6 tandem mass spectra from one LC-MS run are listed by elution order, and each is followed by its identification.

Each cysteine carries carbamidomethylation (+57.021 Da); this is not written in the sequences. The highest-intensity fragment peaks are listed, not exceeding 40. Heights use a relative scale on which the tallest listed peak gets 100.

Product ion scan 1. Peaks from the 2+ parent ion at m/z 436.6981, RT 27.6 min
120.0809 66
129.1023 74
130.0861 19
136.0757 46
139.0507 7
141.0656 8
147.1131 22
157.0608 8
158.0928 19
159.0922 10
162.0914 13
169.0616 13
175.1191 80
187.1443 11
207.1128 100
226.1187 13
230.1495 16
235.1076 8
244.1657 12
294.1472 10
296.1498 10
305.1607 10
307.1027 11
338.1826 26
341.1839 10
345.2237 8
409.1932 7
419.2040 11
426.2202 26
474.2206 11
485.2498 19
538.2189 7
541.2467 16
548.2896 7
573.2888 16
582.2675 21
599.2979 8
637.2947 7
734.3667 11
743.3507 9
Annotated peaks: y1 +R (175.1191) | y2 +Y (338.1826) | y3 +F (485.2498) | y4 +N (599.2979) | y6 +GS (743.3507) | y1-NH3 (158.0928) | y4-NH3 (582.2675) | b2-H2O (169.0616) | F immonium (120.0809) | Y immonium (136.0757)
Possible sequences:
  EGSNFYR [0.99]

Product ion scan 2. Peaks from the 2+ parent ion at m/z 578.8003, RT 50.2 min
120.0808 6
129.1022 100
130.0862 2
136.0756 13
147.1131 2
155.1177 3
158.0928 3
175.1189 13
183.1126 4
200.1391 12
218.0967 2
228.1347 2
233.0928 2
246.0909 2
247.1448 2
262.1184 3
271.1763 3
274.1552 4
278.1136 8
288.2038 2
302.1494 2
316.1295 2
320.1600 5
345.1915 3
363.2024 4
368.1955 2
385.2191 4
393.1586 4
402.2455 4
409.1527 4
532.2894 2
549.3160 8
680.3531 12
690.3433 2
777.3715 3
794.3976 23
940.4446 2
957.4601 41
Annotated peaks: y1 +R (175.1189) | y2 +L (288.2038) | y3 +N (402.2455) | y4 +F (549.3160) | y5 +M (680.3531) | y6 +N (794.3976) | y7 +Y (957.4601) | b2 +AK (200.1391) | b3 +Y (363.2024) | y1-NH3 (158.0928) | y2-NH3 (271.1763) | y3-NH3 (385.2191) | y4-NH3 (532.2894) | y6-NH3 (777.3715) | b2-NH3 (183.1126) | b3-H2O (345.1915) | int(NM-CO) (218.0967) | int(NL) (228.1347) | int(NM) (246.0909) | int(FN) (262.1184) | int(YN) (278.1136) | int(NMF) (393.1586) | int(YNM) (409.1527) | F immonium (120.0808) | Y immonium (136.0756)
Possible sequences:
  AKYNMFNLR [0.99]

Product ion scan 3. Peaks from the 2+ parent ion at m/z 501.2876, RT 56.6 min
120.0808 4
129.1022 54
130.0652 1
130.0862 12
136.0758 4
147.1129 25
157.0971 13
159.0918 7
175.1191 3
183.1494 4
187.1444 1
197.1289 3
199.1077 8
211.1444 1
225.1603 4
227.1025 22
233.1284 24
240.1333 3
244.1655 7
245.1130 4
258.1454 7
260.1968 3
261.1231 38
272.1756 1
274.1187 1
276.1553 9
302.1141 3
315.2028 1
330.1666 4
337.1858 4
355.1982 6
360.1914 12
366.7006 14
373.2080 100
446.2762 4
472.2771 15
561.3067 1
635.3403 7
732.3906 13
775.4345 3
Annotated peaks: y1 +K (147.1129) | y2 +E (276.1553) | y3 +P (373.2080) | y4 +V (472.2771) | y5 +Y (635.3403) | y6 +P (732.3906) | y6++ (366.7006) | b2 +GV (157.0971) | y1-NH3 (130.0862) | y2-H2O (258.1454) | y3-H2O (355.1982) | a2 (129.1022) | int(IP-CO) (183.1494) | int(VP) (197.1289) | int(PE-CO) (199.1077) | int(IP) (211.1444) | int(PE) (227.1025) | int(PY-CO) (233.1284) | int(PY) (261.1231) | int(PYV) (360.1914) | Y immonium (136.0758)
Possible sequences:
  GVIPYVPEK [0.99]

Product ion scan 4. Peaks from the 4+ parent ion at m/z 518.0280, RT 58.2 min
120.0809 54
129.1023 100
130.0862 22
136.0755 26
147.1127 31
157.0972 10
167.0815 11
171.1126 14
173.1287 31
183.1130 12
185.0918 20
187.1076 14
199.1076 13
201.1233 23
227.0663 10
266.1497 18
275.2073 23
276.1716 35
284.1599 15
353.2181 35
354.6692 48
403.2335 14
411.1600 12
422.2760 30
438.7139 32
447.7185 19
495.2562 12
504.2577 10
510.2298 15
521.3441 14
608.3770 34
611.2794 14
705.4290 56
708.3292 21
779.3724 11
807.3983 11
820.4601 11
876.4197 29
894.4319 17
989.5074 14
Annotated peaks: y1 +K (147.1127) | y2 +K (275.2073) | y3 +F (422.2760) | y4 +V (521.3441) | y5 +S (608.3770) | y6 +P (705.4290) | y6++ (353.2181) | y7 +D (820.4601) | b10++ (504.2577) | y1-H2O (129.1023) | y1-NH3 (130.0862) | b10-H2O (989.5074) | b10-H2O++ (495.2562) | int(PSV-H2O) (266.1497) | int(PSV) (284.1599) | int(SHAD) (411.1600) | F immonium (120.0809)
Possible sequences:
  IPTVSHADVSLEDPSVFKK [0.90]

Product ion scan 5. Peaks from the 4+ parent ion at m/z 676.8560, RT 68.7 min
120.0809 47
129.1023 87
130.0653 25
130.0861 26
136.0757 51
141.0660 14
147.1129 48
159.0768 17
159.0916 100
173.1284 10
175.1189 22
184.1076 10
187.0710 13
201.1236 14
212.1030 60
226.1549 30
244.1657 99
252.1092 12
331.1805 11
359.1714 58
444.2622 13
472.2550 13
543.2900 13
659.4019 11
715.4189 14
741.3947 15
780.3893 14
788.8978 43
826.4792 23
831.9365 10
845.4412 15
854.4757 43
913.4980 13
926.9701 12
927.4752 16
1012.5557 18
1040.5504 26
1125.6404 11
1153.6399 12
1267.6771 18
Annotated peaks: y1 +K (147.1129) | y2 +P (244.1657) | y6 (715.4189) | b2 +GE (187.0710) | b5 +ISR (543.2900) | b7 +PT (741.3947) | b8 +I (854.4757) | b9 +W (1040.5504) | b10 +I (1153.6399) | b11 +N (1267.6771) | b14++ +HGD (788.8978) | b15++ +I (845.4412) | b16++ +Y (926.9701) | y1-H2O (129.1023) | y1-NH3 (130.0861) | y2-H2O (226.1549) | b14-NH3++ (780.3893) | a2 (159.0768) | a8 (826.4792) | a9 (1012.5557) | a10 (1125.6404) | int(IS-CO) (173.1284) | int(PN-CO) (184.1076) | int(IS) (201.1236) | int(PN) (212.1030) | int(NH) (252.1092) | int(PNF) (359.1714) | int(PNFI) (472.2550) | F immonium (120.0809) | Y immonium (136.0757) | W immonium (159.0916) | b16++ iso1 (927.4752)
Possible sequences:
  GEISRPTIWINHGDIYHPNFIPK [0.99]

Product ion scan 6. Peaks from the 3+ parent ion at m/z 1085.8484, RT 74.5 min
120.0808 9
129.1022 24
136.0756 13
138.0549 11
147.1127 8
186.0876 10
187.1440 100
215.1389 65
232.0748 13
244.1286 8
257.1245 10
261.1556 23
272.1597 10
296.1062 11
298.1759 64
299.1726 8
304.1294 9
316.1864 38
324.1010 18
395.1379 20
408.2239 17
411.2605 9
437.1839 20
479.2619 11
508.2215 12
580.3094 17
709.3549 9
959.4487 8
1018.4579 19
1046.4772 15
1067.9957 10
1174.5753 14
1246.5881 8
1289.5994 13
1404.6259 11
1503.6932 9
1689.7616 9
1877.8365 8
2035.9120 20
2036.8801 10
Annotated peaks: y1 +K (147.1127) | y2 +N (261.1556) | y3 +F (408.2239) | y4 +A (479.2619) | y5 +T (580.3094) | y6 +E (709.3549) | y8 +SY (959.4487) | y9 +S (1046.4772) | y10 +K (1174.5753) | y11 +D (1289.5994) | y12 +D (1404.6259) | y13 +V (1503.6932) | y15 +GE (1689.7616) | y17 +ST (1877.8365) | y19 +GT (2035.9120) | y19++ (1018.4579) | y20++ +V (1067.9957) | b2 +TL (215.1389) | b3 +T (316.1864) | y1-H2O (129.1022) | y2-NH3 (244.1286) | b3-H2O (298.1759) | b4-H2O (411.2605) | a2 (187.1440) | int(GQ) (186.0876) | int(AC) (232.0748) | int(GQA) (257.1245) | int(TIG) (272.1597) | int(CY-CO) (296.1062) | int(IGQ) (299.1726) | int(CY) (324.1010) | int(ACY) (395.1379) | int(CYL) (437.1839) | int(ACYL) (508.2215) | F immonium (120.0808) | Y immonium (136.0756)
Possible sequences:
  TLTIGQACYLVGTSTGEVDDKSSYETAFNK [0.99]

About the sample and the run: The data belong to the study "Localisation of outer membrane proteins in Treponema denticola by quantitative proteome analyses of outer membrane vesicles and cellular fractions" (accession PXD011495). Sampled organism(s): Treponema denticola ATCC 35405. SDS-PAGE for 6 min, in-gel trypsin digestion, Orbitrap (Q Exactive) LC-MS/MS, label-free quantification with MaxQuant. Conditions of this sample: strain: ATCC 35405. The digesting enzyme was trypsin. The peptides were measured on Q Exactive.